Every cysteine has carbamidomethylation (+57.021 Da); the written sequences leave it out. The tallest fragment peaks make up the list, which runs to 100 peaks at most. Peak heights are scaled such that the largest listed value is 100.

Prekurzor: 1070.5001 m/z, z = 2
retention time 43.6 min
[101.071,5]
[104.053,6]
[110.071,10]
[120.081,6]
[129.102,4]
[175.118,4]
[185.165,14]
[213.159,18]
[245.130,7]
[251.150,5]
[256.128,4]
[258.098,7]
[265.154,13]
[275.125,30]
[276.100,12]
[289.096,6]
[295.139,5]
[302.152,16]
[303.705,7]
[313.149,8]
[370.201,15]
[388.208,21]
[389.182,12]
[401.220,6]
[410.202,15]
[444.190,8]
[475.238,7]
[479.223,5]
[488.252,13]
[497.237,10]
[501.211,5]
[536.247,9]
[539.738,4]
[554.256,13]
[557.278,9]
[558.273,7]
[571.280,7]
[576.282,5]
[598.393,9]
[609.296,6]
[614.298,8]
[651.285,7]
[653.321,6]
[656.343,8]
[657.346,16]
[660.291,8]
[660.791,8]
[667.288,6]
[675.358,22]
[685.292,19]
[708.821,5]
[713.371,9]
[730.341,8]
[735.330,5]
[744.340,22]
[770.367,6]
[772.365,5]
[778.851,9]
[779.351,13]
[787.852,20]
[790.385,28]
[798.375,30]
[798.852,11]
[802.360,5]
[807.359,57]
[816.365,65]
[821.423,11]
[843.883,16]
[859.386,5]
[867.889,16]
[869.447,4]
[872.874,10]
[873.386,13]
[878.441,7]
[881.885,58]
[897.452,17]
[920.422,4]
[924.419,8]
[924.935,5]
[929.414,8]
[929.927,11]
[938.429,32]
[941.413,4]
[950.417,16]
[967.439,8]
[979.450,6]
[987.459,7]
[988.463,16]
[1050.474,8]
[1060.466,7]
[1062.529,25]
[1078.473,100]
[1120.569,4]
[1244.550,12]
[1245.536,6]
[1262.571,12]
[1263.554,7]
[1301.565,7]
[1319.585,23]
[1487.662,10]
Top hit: HHISTVDCQPSGPASGMLVF
Match confidence: near certain
Mods: only the fixed ones; Molecular formula: C92H142N26O29S2; Calculated mass: 2138.9877 Da; Bond coverage: 16 of 19; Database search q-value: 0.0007; Measured neutral mass: 2138.986 Da; Order not shown by the fragments: P10-S11, V19-F20
Ions assigned:
imm. Q: 101.071
imm. M: 104.053
imm. H: 110.071
imm. F: 120.081
internal-LV-28: 185.165
internal-LV: 213.159
internal-ML: 245.130
internal-HI: 251.150
internal-PAS: 256.128
y2: 265.154
b2: 275.125
internal-SGM: 276.100
internal-CQ: 289.096
internal-QPS-18: 295.139
internal-GML: 302.152
internal-QPS: 313.149
b3-18: 370.201
b3: 388.208
internal-GMLV: 401.220
internal-PSGPA: 410.202
internal-PASGM: 444.190
b4: 475.238
internal-PSGPAS: 497.237
internal-PASGML: 557.278
b5-18: 558.273
b5: 576.282
b12-18(2+): 651.285
b6-18: 657.346
b12(2+): 660.291
b12(2+) 13C: 660.791
b6: 675.358
b13(2+): 708.821
b14-18(2+): 735.330
b14(2+): 744.340
b7-18: 772.365
b15-18(2+): 778.851
b15-17(2+): 779.351
b15(2+): 787.852
b7: 790.385
b16-18(2+): 807.359
b16(2+): 816.365
y8: 821.423
b17-18(2+): 872.874
y9: 878.441
b17(2+): 881.885
b18-18(2+): 929.414
b18-17(2+): 929.927
b18(2+): 938.429
b8: 950.417
b19-17(2+): 979.450
a9: 1050.474
b9-18: 1060.466
y11: 1062.529
b9: 1078.473
b11-18: 1244.550
b11-17: 1245.536
b11: 1262.571
b12-18: 1301.565
b12: 1319.585
b14: 1487.662

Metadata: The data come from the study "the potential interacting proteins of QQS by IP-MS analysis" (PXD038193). Sample species: Arabidopsis thaliana. Sample conditions: material: anthers; time: flower stage 12-15; genotype: QQS overexpression (35S:QQS-Flag); extract: anti-FLAG immunoprecipitation. Digested with trypsin. Fragmentation was carried out by HCD, with LTQ as the instrument.